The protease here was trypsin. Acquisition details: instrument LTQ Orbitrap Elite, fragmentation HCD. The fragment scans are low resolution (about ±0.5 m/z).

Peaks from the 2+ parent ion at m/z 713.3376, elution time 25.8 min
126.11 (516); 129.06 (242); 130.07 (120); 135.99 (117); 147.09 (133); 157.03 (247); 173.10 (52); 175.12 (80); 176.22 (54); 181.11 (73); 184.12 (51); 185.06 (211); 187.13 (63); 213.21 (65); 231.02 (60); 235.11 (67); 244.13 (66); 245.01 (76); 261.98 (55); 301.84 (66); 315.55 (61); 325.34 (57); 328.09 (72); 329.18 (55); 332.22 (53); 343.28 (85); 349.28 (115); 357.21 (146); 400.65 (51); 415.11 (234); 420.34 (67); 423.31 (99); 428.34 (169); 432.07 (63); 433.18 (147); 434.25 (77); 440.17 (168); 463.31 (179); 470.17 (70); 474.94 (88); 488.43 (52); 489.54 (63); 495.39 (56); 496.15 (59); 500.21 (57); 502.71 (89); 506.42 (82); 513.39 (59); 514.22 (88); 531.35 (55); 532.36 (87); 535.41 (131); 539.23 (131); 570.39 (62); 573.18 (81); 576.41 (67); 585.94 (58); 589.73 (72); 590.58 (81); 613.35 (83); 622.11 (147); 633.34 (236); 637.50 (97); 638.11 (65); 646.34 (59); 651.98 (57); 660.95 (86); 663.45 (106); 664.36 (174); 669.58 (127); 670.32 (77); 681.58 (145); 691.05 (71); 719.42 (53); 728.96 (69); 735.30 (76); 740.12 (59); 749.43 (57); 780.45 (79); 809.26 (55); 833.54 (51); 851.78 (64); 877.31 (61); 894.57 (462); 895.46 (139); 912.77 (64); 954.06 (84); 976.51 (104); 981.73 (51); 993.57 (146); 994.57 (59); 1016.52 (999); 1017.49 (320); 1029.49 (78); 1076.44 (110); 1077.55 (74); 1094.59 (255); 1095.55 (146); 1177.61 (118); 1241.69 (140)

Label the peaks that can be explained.
147.09 y1
261.98 y2
349.28 y3
463.31 y4
576.41 y5
633.34 y6
780.45 y7
894.57 y8
993.57 y9
1094.59 y10
1241.69 y11
185.06 b2
433.18 b4
532.36 b5
646.34 b6
129.06 y1-H2O
244.13 y2-H2O
976.51 y9-NH3
415.11 b4-H2O
514.22 b5-H2O
157.03 a2
895.46 y8 iso1
994.57 y9 iso1
1095.55 y10 iso1

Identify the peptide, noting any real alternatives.
SPM[+15.9949]TVNFGINSDK - 0.99

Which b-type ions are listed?
b2, b4, b5 and b6.

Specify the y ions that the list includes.
y1, y2, y3, y4, y5, y6, y7, y8, y9, y10 and y11.

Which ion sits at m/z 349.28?
At m/z 349.28 the ion is y3, which denotes the last 3 residues (SDK), charge 1+.